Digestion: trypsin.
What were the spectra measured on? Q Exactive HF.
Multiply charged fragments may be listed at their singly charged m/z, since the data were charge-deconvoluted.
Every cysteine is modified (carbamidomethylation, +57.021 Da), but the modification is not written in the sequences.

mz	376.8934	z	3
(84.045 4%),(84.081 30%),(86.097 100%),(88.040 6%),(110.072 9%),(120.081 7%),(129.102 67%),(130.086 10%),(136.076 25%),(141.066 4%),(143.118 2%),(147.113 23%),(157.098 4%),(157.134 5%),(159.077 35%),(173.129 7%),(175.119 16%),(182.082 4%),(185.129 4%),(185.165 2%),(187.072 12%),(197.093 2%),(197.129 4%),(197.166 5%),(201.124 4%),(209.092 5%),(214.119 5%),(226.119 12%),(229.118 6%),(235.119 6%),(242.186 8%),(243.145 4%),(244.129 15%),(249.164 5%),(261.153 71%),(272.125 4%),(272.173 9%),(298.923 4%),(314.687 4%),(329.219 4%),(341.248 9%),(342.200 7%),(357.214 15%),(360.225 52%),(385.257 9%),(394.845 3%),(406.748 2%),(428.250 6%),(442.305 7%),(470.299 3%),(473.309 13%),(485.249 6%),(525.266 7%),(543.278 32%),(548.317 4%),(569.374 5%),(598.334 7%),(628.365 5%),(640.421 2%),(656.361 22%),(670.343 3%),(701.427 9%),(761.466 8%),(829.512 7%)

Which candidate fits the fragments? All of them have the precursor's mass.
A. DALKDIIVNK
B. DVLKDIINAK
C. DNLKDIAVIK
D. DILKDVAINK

Pick A, DALKDIIVNK.

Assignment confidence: high
Labelled peaks: 147.113 y1, 261.153 y2, 360.225 y3, 473.309 y4, 701.427 y6, 829.512 y7, 187.072 b2, 428.250 b4, 543.278 b5, 656.361 b6, 129.102 y1-H2O, 130.086 y1-NH3, 243.145 y2-H2O, 244.129 y2-NH3, 406.748 y7-NH3^2, 525.266 b5-H2O, 88.040 a1, 159.077 a2, 628.365 a6, 157.134 internal-AL-CO, 185.129 internal-AL, 201.124 internal-DI-CO, 214.119 internal-VN, 229.118 internal-DI, 242.186 internal-LK, 342.200 internal-DII, 357.214 internal-LKD, 470.299 internal-LKDI, 84.081 immonium K-NH3, 86.097 immonium L/I